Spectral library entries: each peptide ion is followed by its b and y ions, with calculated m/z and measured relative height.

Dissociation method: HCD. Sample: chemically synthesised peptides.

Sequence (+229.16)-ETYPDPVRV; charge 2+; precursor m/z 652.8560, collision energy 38
274.187:200 [y(2)+]
359.213:1200 [b(1)+]
460.260:1200 [b(2)+]
470.309:10000 [y(4)+]
623.324:1700 [b(3)+]
682.388:200 [y(6)+]
835.404:6802 [b(5)+]
845.452:200 [y(7)+]
946.499:300 [y(8)+]
1031.525:300 [b(7)+]

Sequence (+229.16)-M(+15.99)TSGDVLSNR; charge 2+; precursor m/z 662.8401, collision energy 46
175.119:7681 [y(1)+]
289.162:1305 [y(2)+]
376.194:1160 [y(3)+]
377.206:580 [b(1)+]
478.253:145 [b(2)+]
489.278:1014 [y(4)+]
588.346:10000 [y(5)+]
703.373:435 [y(6)+]
737.334:1594 [b(5)+]
760.395:1594 [y(7)+]
836.402:435 [b(6)+]
847.427:7534 [y(8)+]
948.474:2029 [y(9)+]
949.486:580 [b(7)+]

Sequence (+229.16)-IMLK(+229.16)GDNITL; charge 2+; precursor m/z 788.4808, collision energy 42
132.102:400 [y(1)+]
233.150:600 [y(2)+]
343.254:5498 [b(1)+]
474.295:5498 [b(2)+]
501.333:500 [b(5)++]
558.846:10000 [b(6)++]
587.379:2600 [b(3)+]
615.868:7300 [b(7)++]
617.357:200 [y(9)++]
672.410:800 [b(8)++]
722.934:300 [b(9)++]
944.637:100 [b(4)+]
989.583:500 [y(7)+]
1102.667:300 [y(8)+]
1116.685:400 [b(6)+]
1230.728:200 [b(7)+]
1233.707:600 [y(9)+]

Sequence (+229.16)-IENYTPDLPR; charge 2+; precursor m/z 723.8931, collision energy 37
175.119:3301 [y(1)+]
272.172:2600 [y(2)+]
343.254:2300 [b(1)+]
385.256:10000 [y(3)+]
472.297:2100 [b(2)+]
500.283:200 [y(4)+]
586.340:2800 [b(3)+]
597.336:1200 [y(5)+]
698.383:400 [y(6)+]
749.403:2700 [b(4)+]
850.451:2500 [b(5)+]
861.446:500 [y(7)+]
975.489:1200 [y(8)+]
1062.531:4299 [b(7)+]
1104.532:1500 [y(9)+]
1175.615:400 [b(8)+]

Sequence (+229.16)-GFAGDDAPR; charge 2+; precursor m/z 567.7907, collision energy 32
175.119:1538 [y(1)+]
272.172:1025 [y(2)+]
287.192:513 [b(1)+]
343.209:10000 [y(3)+]
434.260:769 [b(2)+]
458.236:4614 [y(4)+]
505.297:769 [b(3)+]
562.319:513 [b(4)+]
630.284:256 [y(6)+]
677.346:4871 [b(5)+]
701.321:513 [y(7)+]
792.373:9487 [b(6)+]
848.390:256 [y(8)+]
863.410:2563 [b(7)+]
960.462:256 [b(8)+]

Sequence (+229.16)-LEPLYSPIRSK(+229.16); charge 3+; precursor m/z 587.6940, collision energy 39
310.208:400 [y(3)++]
343.254:5298 [b(1)+]
366.750:200 [y(4)++]
376.276:2000 [y(1)+]
415.276:1700 [y(5)++]
458.793:800 [y(6)++]
463.308:4299 [y(2)+]
472.297:9199 [b(2)+]
540.324:900 [y(7)++]
569.350:1600 [b(3)+]
596.866:400 [y(8)++]
619.409:200 [y(3)+]
645.393:10000 [y(9)++]
649.887:700 [b(9)++]
682.434:4099 [b(4)+]
693.403:100 [b(10)++]
709.914:2600 [y(10)++]
829.546:500 [y(5)+]
845.497:1300 [b(5)+]
916.578:500 [y(6)+]
932.529:1200 [b(6)+]
1079.641:400 [y(7)+]
1192.725:100 [y(8)+]
1289.778:600 [y(9)+]

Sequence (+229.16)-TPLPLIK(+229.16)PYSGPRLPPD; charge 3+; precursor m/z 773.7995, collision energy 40
231.098:3601 [y(2)+]
328.150:6099 [y(3)+]
331.218:10000 [b(1)+]
541.355:4500 [b(3)+]
611.420:4199 [b(7)++]
638.407:300 [b(4)+]
694.388:800 [y(6)+]
728.411:1300 [y(11)++]
741.478:400 [b(9)++]
784.954:1100 [y(12)++]
813.505:500 [b(11)++]
838.442:1000 [y(8)+]
841.496:400 [y(13)++]
864.576:1000 [b(6)+]
890.022:5200 [y(14)++]
946.564:400 [y(15)++]
995.090:1500 [y(16)++]
1001.505:700 [y(9)+]
1098.558:8398 [y(10)+]
1455.816:800 [y(11)+]
1568.900:300 [y(12)+]
1779.037:500 [y(14)+]

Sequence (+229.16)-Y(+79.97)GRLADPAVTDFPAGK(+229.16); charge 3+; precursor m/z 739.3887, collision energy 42
301.197:700 [y(4)++]
343.665:1801 [b(3)++]
376.276:1700 [y(1)+]
400.207:800 [b(4)++]
433.297:2900 [y(2)+]
435.725:1899 [b(5)++]
473.200:400 [b(1)+]
493.239:10000 [b(6)++]
504.334:2400 [y(3)+]
530.221:200 [b(2)+]
541.765:200 [b(7)++]
577.284:600 [b(8)++]
601.387:5498 [y(4)+]
626.818:200 [b(9)++]
734.855:500 [b(11)++]
748.456:1300 [y(5)+]
799.406:200 [b(4)+]
863.482:300 [y(6)+]
870.444:300 [b(5)+]
964.530:400 [y(7)+]
985.471:1700 [b(6)+]
1231.688:300 [y(10)+]

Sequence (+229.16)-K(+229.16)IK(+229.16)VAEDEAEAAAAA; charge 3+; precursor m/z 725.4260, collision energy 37
161.092:4002 [y(2)+]
232.129:500 [y(3)+]
294.218:250 [b(1)++]
529.389:1500 [b(3)++]
578.923:1250 [b(4)++]
587.428:1000 [b(1)+]
614.441:1250 [b(5)++]
678.963:1751 [b(6)++]
700.512:500 [b(2)+]
736.476:7753 [b(7)++]
800.997:6752 [b(8)++]
836.516:6001 [b(9)++]
901.037:10000 [b(10)++]
936.556:4002 [b(11)++]
972.074:1250 [b(12)++]

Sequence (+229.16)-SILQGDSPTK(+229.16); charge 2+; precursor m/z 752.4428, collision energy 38
317.202:10000 [b(1)+]
376.276:4800 [y(1)+]
430.286:8701 [b(2)+]
477.323:700 [y(2)+]
543.370:5200 [b(3)+]
574.376:5098 [y(3)+]
661.408:8101 [y(4)+]
671.429:2800 [b(4)+]
728.450:700 [b(5)+]
776.435:700 [y(5)+]
833.457:2700 [y(6)+]
843.477:4299 [b(6)+]
930.509:1300 [b(7)+]
961.515:1200 [y(7)+]
1074.599:1200 [y(8)+]
1128.610:300 [b(9)+]
1187.683:300 [y(9)+]